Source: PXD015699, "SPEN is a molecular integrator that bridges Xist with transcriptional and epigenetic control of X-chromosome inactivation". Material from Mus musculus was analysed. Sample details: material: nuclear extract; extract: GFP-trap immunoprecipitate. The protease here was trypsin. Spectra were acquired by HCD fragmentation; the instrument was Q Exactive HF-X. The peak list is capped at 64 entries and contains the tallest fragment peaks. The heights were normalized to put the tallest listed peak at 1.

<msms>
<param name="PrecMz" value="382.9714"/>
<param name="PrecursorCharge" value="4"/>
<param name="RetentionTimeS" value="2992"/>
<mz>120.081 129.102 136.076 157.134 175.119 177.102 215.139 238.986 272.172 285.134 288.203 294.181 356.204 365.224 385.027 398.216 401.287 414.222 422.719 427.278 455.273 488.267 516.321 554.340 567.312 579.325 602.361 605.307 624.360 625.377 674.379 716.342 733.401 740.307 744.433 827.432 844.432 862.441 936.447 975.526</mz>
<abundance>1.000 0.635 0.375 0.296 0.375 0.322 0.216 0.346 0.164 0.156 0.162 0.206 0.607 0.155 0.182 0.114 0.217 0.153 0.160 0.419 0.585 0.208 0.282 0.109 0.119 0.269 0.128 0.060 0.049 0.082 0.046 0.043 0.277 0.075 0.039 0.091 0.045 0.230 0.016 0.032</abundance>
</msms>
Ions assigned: y1-18 (129.102); b4 (356.204); y7-18(2+) (422.719); a5 (427.278); b5 (455.273); y8(2+) (488.267); b6 (554.340); y5 (602.361); y6 (733.401); y7-18 (844.432); y7 (862.441); y8 (975.526)
Proposed peptide: RAAGVVLEMIREGK
Confidence in the match: 0.90
Modifications: none
Chemical formula: C65H117N21O19S
Monoisotopic mass: 1527.8555 Da
Share of listed intensity explained: 38%
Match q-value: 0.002
Protein match: RuvB-like 2 (Ruvbl2, Q9WTM5)
Protein positions: 54-67
Species: Mus musculus
Neutral mass: 1527.856 Da
Stretches of unproven order: R1-G4, I10-K14